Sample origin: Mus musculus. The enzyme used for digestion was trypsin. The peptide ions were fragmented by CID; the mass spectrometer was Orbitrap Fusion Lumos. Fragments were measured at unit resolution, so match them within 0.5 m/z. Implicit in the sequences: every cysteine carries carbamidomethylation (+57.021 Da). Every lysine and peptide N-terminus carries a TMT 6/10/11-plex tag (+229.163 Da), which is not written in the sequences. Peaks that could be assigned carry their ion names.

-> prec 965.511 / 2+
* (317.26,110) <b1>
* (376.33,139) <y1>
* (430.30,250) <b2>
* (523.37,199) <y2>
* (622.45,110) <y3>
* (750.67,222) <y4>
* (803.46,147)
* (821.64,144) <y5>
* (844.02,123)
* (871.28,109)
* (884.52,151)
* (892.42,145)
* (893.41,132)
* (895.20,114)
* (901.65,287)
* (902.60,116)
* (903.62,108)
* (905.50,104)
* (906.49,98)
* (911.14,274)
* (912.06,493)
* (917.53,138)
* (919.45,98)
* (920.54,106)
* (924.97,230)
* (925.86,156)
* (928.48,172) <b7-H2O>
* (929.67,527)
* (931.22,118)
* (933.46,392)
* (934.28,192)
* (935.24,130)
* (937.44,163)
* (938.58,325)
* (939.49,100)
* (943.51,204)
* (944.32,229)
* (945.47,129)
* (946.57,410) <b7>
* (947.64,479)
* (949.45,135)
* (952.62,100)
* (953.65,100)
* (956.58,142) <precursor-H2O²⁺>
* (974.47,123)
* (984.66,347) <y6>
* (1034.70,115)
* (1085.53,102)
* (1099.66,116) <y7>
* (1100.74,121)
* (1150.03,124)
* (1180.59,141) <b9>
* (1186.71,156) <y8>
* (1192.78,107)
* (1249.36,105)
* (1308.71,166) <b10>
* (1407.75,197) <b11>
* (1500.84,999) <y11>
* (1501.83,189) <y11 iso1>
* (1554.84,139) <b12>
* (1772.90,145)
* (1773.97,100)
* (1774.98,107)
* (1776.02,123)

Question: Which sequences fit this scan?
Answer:
1) SLPGCSDYAQVFK - confident, 99%

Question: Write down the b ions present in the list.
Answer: b1, b2, b7, b9, b10, b11 and b12.

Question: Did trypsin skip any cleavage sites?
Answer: Count: 0.

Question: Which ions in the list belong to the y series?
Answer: y1, y2, y3, y4, y5, y6, y7, y8 and y11.

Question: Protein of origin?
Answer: Sterile alpha motif domain-containing protein 7 (Samd7, Q8C8Y5), residues 335 to 347.